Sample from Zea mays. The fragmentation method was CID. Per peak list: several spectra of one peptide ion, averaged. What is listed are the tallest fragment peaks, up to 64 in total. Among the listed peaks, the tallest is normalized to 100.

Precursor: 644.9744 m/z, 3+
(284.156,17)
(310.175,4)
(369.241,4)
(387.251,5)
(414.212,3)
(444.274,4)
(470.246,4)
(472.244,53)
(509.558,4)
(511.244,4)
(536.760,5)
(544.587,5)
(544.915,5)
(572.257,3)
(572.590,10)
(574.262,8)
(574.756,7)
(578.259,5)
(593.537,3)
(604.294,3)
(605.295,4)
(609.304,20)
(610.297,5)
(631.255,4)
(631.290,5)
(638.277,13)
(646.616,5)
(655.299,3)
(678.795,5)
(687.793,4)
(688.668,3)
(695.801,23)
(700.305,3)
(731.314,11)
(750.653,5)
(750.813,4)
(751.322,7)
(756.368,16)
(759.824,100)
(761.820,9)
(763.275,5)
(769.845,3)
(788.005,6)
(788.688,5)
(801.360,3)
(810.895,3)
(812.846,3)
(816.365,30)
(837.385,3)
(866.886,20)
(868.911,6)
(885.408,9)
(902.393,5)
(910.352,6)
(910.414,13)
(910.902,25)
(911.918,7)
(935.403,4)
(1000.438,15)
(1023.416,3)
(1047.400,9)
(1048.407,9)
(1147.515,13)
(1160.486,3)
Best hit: ISTIGADQFDEFHPAER
Probability: 0.99
Monoisotopic mass: 1931.9014 Da
Matched intensity: 69%
Bond coverage: 12 of 16
Labelled peaks: y4 472.244; y5 609.304; y6 756.368; y7 885.408; y8 1000.438; y9 1147.515; y9^2+ 574.262; y10^2+ 638.277; y11^2+ 695.801; y13^2+ 759.824; y14^2+ 816.365; y14^3+ 544.587; y15^2+ 866.886; y15^3+ 578.259; y16^2+ 910.414; b13^2+ 731.314; y13-H2O^2+ 750.813; y13-NH3^2+ 751.322; b3-H2O 284.156; b11-NH3 1160.486; y14^3+ 13C 544.915; y9^2+ 13C 574.756; y5 13C 610.297; y16^2+ 13C 910.902